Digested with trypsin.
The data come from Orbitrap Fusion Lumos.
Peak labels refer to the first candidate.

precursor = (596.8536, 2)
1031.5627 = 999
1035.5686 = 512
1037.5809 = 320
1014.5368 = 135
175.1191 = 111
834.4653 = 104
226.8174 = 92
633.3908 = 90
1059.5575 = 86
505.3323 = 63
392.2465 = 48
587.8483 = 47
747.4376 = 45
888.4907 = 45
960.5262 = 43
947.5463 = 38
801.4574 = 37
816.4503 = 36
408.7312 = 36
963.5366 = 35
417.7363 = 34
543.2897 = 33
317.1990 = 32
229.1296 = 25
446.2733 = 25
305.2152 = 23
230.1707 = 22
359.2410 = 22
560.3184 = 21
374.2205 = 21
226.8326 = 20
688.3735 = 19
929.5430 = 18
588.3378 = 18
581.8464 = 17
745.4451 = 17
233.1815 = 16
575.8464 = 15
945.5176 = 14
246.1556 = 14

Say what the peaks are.
y1 +R = 175.1191 | y2 +A = 246.1556 | y3 +L = 359.2410 | y4 +S = 446.2733 | y5 +N = 560.3184 | y6 +Q = 688.3735 | y7 +L = 801.4574 | b1 +(+304.21)-S = 392.2465 | b2 +L = 505.3323 | b3 +Q = 633.3908 | b4 +N = 747.4376 | b5 +S = 834.4653 | b6 +L = 947.5463 | y2-NH3 = 229.1296 | y5-NH3 = 543.2897 | b5-H2O = 816.4503 | b6-H2O = 929.5430 | parent-H2O(2+) = 587.8483 | parent-NH3(2+) = 588.3378 | cleaved tag = 305.2152

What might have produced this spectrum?
(+304.21)-SLQNSLAR (confident, 99%)

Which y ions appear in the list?
y1, y2, y3, y4, y5, y6 and y7.

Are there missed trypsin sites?
None present.